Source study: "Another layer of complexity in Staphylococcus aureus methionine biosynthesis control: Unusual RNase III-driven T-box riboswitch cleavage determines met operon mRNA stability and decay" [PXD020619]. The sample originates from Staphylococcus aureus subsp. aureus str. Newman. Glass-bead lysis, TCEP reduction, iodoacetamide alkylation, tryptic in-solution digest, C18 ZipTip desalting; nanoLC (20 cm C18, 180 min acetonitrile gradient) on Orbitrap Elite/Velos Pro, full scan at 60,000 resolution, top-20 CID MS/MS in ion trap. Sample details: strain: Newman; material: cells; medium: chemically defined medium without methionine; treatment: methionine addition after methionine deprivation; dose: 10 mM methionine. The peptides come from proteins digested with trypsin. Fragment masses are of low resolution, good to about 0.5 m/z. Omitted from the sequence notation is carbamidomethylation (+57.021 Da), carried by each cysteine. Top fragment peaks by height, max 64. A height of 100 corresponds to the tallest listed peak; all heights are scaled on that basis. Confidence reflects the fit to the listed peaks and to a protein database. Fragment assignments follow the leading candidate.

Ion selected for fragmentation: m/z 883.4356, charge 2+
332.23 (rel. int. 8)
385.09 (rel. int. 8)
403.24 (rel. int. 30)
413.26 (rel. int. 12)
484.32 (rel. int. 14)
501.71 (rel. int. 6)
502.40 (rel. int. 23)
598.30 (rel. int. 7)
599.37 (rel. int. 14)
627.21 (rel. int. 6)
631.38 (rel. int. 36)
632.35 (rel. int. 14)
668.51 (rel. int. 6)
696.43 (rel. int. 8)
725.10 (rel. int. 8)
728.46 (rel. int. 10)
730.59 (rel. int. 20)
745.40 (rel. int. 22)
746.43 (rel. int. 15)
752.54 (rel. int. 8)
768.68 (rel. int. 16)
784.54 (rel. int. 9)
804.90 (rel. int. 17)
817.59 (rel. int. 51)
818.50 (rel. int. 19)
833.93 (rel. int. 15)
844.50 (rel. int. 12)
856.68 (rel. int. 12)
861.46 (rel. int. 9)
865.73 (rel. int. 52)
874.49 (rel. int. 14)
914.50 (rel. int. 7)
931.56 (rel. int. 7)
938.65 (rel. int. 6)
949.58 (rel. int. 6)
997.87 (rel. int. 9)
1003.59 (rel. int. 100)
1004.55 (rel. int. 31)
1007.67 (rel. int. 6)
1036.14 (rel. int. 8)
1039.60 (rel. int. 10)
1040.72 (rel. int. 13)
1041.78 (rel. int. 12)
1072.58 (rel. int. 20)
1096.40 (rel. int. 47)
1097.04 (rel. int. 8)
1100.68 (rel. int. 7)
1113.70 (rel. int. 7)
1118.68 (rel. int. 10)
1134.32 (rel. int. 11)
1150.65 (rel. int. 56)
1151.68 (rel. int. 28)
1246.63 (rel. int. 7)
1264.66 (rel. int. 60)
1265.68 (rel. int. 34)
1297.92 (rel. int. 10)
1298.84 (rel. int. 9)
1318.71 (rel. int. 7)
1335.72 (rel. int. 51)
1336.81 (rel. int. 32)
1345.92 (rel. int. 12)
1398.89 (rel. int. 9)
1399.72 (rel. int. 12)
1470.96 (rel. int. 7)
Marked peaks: y2+ 332.23 | y3+ 403.24 | b4-H2O+ 413.26 | b5-H2O+ or y4-H2O+ 484.32 | y4+ or b5+ 502.40 | b6-H2O+ 598.30 | b6-NH3+ 599.37 | y5+ 631.38 | y5+ isotope 632.35 | y12++ 668.51 | y13++ 725.10 | y6+ 730.59 | b7-H2O+ 745.40 | y14++ 768.68 | y7+ 817.59 | y7+ isotope 818.50 | b8-NH3+ 861.46 | p-H2O++ 874.49 | b9-H2O+ 931.56 | b9+ 949.58 | y9+ 1003.59 | y9+ isotope 1004.55 | y10+ 1150.65 | y10+ isotope 1151.68 | y11+ 1264.66 | y11+ isotope 1265.68 | y12-NH3+ 1318.71 | y12+ 1335.72 | y12+ isotope 1336.81
Top candidate: ETSIANFDASVEVAFR[Label:13C(6)15N(4)] 99%
Molecular formula: C71[13C]6H118N16[15N]4O27
Calculated monoisotopic mass: 1764.8558 Da
Precursor error: +0.5 ppm
Explained intensity: 63%
Organism: Staphylococcus aureus
Measured neutral mass: 1764.857 Da